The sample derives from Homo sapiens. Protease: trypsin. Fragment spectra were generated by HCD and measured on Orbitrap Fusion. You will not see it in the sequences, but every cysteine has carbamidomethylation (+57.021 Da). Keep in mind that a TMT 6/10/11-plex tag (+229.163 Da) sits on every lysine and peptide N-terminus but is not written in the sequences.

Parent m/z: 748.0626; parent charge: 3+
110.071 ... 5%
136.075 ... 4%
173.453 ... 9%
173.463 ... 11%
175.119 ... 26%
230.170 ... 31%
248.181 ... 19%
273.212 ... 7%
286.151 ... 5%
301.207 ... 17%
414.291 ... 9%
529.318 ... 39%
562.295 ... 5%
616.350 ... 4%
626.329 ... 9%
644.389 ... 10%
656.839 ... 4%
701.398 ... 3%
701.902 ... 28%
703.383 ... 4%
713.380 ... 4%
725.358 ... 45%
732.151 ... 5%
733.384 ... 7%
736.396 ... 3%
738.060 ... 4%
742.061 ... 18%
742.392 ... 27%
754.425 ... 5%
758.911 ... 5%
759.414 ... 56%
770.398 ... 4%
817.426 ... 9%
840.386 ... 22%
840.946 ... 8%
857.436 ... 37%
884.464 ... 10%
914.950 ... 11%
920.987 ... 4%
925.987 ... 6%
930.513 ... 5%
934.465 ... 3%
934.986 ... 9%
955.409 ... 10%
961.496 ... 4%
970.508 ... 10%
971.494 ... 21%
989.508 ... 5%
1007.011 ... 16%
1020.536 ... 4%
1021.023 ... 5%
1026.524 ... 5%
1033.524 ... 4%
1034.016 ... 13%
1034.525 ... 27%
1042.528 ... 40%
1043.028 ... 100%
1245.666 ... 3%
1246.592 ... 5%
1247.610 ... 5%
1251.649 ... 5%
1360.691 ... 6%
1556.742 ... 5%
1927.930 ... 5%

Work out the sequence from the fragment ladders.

The neutral mass calculated from the precursor m/z 748.0626 and charge 3+ is 2241.166 Da.

y series, read from the C-terminus, beginning at water plus a proton (19.018):
y1 175.119: +156.101 = R
y? 562.295: +387.176 = a gap (residues unknown)
y? 725.358: +163.063 = Y
y? 840.386: +115.028 = D
y? 955.409: +115.023 = D
From the final y ion to the full peptide (MH+): 1286.76 = a gap (residues unknown)

For the b series, read from the N-terminus and start from a proton (1.007):
b1 301.207: +300.200 = A with the terminal +229.16
b2 414.291: +113.084 = L/I
b3 529.318: +115.027 = D
b4 616.350: +87.032 = S
b5 703.383: +87.033 = S
b6 817.426: +114.043 = N
b7 930.513: +113.087 = L/I

b 930.513 plus y 955.409 differs from the neutral mass plus two protons by 357.26 = K(+229.16)

Sequence with mass gaps: ALDSSNLKDDY(387.176 Da)R. L stands for leucine or isoleucine, which have the same mass.

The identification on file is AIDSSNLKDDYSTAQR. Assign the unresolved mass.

387.176 = STAQ (calculated 387.175)
The whole peptide comes to 2241.164 Da, against 2241.166 measured.

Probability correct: 99%
Ion assignments: immonium Y at 136.075; y1 at 175.119; intact tag at 230.170; a1 at 273.212; y2-NH3 at 286.151; b1 at 301.207; b2 at 414.291; b3 at 529.318; y5 at 562.295; b4 at 616.350; b8++ at 644.389; y9++ at 656.839; b9++ at 701.902; b5 at 703.383; y10++ at 713.380; y6 at 725.358; p-H2O+++ at 742.061; p-NH3+++ at 742.392; b10++ at 759.414; y11++ at 770.398; b6 at 817.426; y7 at 840.386; b11++ at 840.946; y13++ at 857.436; b12++ at 884.464; y14++ at 914.950; b13-H2O++ at 925.987; b7 at 930.513; b13++ at 934.986; y8 at 955.409; b14-H2O++ at 961.496; b14++ at 970.508; y15++ at 971.494; b15++ at 1034.525